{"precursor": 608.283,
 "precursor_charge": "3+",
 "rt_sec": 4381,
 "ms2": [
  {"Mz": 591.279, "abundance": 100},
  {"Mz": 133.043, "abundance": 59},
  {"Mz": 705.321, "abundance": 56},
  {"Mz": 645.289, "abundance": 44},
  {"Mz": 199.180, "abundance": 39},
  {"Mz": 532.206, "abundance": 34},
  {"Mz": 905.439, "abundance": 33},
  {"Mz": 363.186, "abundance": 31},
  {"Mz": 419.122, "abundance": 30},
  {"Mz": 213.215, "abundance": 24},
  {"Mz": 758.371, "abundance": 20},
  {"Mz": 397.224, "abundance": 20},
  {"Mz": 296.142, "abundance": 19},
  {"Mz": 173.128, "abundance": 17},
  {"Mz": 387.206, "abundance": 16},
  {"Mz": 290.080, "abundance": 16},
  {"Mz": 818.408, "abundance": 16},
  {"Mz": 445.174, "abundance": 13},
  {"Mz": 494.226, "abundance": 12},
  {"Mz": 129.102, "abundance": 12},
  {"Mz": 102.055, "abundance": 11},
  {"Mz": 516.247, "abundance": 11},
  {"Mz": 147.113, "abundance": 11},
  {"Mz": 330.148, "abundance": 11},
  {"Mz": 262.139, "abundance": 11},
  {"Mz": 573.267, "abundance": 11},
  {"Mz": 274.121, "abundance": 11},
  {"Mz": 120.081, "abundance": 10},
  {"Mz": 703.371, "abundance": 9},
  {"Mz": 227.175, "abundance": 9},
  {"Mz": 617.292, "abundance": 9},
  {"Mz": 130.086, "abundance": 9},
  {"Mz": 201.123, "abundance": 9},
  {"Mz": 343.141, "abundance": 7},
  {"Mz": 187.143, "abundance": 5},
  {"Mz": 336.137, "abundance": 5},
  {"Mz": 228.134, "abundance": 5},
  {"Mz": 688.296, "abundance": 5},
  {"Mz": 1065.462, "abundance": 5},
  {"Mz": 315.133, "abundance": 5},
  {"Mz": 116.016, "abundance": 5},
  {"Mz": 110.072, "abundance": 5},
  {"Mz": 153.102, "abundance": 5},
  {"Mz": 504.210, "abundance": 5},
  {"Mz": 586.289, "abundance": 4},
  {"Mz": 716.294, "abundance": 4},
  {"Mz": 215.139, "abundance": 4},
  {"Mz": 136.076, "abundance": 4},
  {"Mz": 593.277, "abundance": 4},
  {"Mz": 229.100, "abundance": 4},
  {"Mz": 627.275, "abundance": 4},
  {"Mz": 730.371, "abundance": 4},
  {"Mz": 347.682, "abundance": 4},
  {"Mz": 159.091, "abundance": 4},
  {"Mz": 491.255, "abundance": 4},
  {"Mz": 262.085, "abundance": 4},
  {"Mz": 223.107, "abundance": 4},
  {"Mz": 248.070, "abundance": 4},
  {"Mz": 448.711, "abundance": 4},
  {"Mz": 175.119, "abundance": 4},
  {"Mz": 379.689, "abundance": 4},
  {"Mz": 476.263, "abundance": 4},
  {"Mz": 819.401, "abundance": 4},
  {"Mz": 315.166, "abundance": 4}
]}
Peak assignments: 102.06 = immonium E | 129.10 = y1-H2O+ | 130.09 = y1-NH3+ | 133.04 = immonium C(cam) | 147.11 = y1+ | 173.13 = int SL-CO | 199.18 = a2+ | 201.12 = int SL | 227.18 = b2+ | 228.13 = int LN | 229.10 = int PM | 248.07 = int C(+57.02)S | 262.09 = int C(+57.02)E-CO | 262.14 = y2+ | 274.12 = int LC(+57.02) | 290.08 = int C(+57.02)E | 296.14 = y5++ | 315.17 = int SLN | 330.15 = int PMT | 343.14 = int NPM | 363.19 = y3+ | 387.21 = b3+ | 419.12 = int C(+57.02)EE | 445.17 = int PMTD | 494.23 = y4+ | 516.25 = b4+ | 532.21 = int LC(+57.02)EE | 573.27 = y5-H2O+ | 591.28 = y5+ | 617.29 = a5+ | 627.28 = b5-H2O+ | 645.29 = b5+ | 688.30 = y6-NH3+ | 705.32 = y6+ | 758.37 = b6+ | 818.41 = y7+ | 905.44 = y8+ | 1065.46 = y9+
ID: LLC(+57.02)EELC(+57.02)SLNPMTDK, secure
Modifications: carbamidomethylation on C3 and carbamidomethylation on C7 | Chemical formula: C75H127N19O27S3 | Intensity explained: 82% | Cleavages seen: 13 of 14 | Protein match: DIS3-like exonuclease 2 (Dis3l2, Q8CI75) | Residues: 445-459 | Species: Mus musculus | Measured neutral mass: 1821.827 Da

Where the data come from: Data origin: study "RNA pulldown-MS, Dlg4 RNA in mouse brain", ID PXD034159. The sample originates from Mus musculus. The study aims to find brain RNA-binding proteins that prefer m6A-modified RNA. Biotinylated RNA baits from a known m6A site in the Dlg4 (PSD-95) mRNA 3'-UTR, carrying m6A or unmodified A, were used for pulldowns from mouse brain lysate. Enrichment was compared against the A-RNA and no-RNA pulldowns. Experimental condition: material: brain lysate; extract: RNA pulldown eluate (biotin elution). Enzymatic digestion was performed using trypsin. Note that the instrument was Q Exactive HF.